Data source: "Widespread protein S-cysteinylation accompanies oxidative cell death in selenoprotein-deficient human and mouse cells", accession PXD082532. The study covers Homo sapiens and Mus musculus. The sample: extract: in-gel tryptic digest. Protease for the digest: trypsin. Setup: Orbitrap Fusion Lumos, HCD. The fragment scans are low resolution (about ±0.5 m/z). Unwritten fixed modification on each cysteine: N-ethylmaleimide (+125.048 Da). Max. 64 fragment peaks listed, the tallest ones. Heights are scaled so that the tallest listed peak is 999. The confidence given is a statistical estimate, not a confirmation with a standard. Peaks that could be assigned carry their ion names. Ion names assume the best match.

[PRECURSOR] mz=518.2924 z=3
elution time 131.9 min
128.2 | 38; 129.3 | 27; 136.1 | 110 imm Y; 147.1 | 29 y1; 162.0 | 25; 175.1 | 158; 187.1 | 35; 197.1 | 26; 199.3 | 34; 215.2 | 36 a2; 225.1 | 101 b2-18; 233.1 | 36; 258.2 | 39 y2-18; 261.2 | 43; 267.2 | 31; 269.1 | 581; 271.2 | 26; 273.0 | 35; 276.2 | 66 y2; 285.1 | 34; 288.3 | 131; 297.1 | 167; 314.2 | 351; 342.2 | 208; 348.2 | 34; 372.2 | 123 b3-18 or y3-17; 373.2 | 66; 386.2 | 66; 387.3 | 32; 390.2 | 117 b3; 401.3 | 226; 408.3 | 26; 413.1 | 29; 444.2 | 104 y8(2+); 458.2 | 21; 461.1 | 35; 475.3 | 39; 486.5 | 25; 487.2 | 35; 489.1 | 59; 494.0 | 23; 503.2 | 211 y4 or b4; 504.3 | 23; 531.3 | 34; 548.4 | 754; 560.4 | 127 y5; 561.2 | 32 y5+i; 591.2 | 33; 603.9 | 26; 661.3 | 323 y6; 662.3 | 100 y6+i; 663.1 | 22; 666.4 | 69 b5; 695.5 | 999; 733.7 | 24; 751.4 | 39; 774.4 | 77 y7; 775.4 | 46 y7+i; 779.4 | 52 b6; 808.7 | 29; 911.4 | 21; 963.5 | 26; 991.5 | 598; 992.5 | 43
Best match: [Acetyl]-LSFLYLITGNLEK
Confidence: 85%
Not ruled out: something else, probability 15%
Calculated monoisotopic mass: 1551.8548 Da; Mass error: +0.3 ppm; Share of listed intensity explained: 25%; Bonds covered: 7 of 12; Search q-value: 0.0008; Measured neutral mass: 1551.855 Da